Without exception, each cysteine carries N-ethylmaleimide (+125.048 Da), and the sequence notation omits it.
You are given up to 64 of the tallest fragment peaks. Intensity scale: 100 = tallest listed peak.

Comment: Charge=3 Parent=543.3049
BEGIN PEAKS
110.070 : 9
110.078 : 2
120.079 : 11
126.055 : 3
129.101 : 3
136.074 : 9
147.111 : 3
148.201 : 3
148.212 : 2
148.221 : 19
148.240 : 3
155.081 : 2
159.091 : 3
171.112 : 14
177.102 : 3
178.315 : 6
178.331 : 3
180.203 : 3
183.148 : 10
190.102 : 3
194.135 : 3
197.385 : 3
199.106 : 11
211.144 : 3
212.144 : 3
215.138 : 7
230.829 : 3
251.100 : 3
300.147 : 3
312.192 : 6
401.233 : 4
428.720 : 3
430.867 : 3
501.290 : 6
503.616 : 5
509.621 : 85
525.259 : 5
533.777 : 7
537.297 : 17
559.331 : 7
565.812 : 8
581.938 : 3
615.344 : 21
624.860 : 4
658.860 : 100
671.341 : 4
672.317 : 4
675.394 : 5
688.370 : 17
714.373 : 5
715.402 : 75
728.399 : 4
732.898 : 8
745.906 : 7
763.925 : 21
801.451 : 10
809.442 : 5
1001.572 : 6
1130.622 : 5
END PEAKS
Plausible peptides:
* TPLSVESLLEQQRK: firm
Chemical formula: C70H122N20O24 | Error: -0.7 ppm | Backbone bonds with an ion: 11 of 13 | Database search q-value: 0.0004 | Precursor neutral mass: 1626.893 Da
Annotation: 129.10: y1-18, 147.11: y1, 171.11: a2, 183.15: internal-PL-28, 199.11: b2, 211.14: internal-PL, 312.19: b3, 401.23: y6^2, 501.29: y8^2, 509.62: y13^3, 537.30: precursor-18^3, 559.33: y4, 565.81: y9^2, 615.34: y10^2, 658.86: y11^2, 671.34: y5-17, 688.37: y5, 714.37: b7, 715.40: y12^2, 732.90: b13-17^2, 763.93: y13^2, 801.45: y6, 809.44: b8-18, 1001.57: y8, 1130.62: y9

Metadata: The study's record names Yarrowia lipolytica and Rhodotorula toruloides. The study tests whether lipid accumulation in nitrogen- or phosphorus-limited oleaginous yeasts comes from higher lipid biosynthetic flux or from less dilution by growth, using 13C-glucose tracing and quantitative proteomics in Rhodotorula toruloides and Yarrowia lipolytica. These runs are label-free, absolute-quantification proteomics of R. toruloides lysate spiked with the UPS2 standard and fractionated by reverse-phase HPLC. Sample details: strain: IFO0880; material: cells; method: label-free data-dependent acquisition, Orbitrap Fusion Lumos. The protease used was trypsin. Frag. method: HCD.